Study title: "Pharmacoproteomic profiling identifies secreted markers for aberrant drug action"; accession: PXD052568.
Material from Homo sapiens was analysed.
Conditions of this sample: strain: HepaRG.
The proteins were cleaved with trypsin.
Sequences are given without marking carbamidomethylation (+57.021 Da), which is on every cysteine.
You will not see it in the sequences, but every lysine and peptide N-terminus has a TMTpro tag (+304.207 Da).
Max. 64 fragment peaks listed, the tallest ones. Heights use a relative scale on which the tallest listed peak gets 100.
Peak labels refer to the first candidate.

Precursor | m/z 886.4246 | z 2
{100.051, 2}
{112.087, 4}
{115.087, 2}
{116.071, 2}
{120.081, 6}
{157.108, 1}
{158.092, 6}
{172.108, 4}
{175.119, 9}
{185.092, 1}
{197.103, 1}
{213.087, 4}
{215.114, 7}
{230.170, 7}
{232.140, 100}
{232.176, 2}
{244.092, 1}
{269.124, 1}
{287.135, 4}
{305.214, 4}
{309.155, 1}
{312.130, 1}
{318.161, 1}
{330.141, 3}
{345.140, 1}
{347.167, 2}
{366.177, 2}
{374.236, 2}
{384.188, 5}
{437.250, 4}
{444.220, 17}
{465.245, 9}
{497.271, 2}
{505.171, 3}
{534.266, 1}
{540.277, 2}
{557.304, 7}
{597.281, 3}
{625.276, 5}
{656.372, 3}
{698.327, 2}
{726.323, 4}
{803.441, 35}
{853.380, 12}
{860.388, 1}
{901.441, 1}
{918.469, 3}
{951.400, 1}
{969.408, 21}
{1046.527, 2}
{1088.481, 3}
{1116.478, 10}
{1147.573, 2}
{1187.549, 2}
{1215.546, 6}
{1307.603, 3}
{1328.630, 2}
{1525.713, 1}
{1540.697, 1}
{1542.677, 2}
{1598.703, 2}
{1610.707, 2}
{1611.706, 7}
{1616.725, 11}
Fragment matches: y1 (175.119), y2 (232.140), y3 (347.167), y4 (444.220), y5 (557.304), y6 (656.372), y7 (803.441), y8 (918.469), y9 (1046.527), y10 (1147.573), y11 (1307.603), b1 (465.245), b2 (625.276), b3 (726.323), b5 (969.408), b6 (1116.478), b7 (1215.546), b8 (1328.630), b10 (1540.697), y1-H2O (157.108), y1-NH3 (158.092), y2-NH3 (215.114), y3-NH3 (330.141), y5-NH3 (540.277), y8-NH3 (901.441), b5-H2O (951.400), a1 (437.250), a2 (597.281), a3 (698.327), a6 (1088.481), a7 (1187.549), internal PD-CO (185.092), internal PD (213.087), internal QD (244.092), internal TQD (345.140), internal CTQD (505.171), imm R-NH3 (112.087), imm F (120.081), cleaved tag (305.214)
Peptide matches:
  CCTQDFVLPDGR (firm, 99%)
Monoisotopic mass: 1770.8354 Da | Precursor error: -0.4 ppm | Explained intensity: 79% | Organism: Homo sapiens | Observed mass: 1770.835 Da